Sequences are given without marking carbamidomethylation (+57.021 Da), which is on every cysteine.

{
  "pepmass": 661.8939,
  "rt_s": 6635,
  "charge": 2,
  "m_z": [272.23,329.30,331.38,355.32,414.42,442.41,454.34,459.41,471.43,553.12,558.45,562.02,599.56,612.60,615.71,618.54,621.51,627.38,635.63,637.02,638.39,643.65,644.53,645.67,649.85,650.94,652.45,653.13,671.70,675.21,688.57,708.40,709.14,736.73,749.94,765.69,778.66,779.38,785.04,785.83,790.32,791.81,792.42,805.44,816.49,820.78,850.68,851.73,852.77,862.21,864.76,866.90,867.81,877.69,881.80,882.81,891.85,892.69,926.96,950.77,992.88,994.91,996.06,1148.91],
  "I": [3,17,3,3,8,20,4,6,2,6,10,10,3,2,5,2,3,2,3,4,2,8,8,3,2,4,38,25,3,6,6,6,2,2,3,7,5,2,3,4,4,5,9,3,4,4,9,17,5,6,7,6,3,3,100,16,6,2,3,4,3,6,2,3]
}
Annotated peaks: 331.38 = y3 +GVR, 459.41 = y4 +Q, 558.45 = y5 +V, 671.70 = y6 +L, 881.80 = y8 +PL, 994.91 = y9 +I, 562.02 = y10^2+ +Q, 329.30 = b3 +AEQ, 442.41 = b4 +I, 652.45 = b6 +PL, 765.69 = b7 +L, 992.88 = b9 +VQ, 1148.91 = b11 +GV, 635.63 = b6-NH3, 414.42 = a4, 653.13 = p-H2O^2+, 882.81 = y8 isotope, 996.06 = y9 isotope
Rank 1: AEQIPLLVQGVR [confident]
Modifications: none
Chemical formula: C59H103N17O17
Calculated mass: 1321.7718 Da
Bond coverage: 8 of 11
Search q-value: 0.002
Protein match: Talin-1 (TLN1, Q9Y490)
Protein positions: 960-971
Organism: Homo sapiens
Cleavage: one end was not made by the enzyme

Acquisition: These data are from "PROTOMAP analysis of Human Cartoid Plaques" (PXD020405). Species sampled: Homo sapiens. Recorded for this sample: material: carotid atherosclerotic plaque tissue; clinical group: carotid atherosclerosis; method: SDS-PAGE in-gel tryptic digest, label-free LC-MS/MS; fraction: gel band 2. Protease used: trypsin. Acquired with CID fragmentation. Fragment tolerance: 0.5 m/z.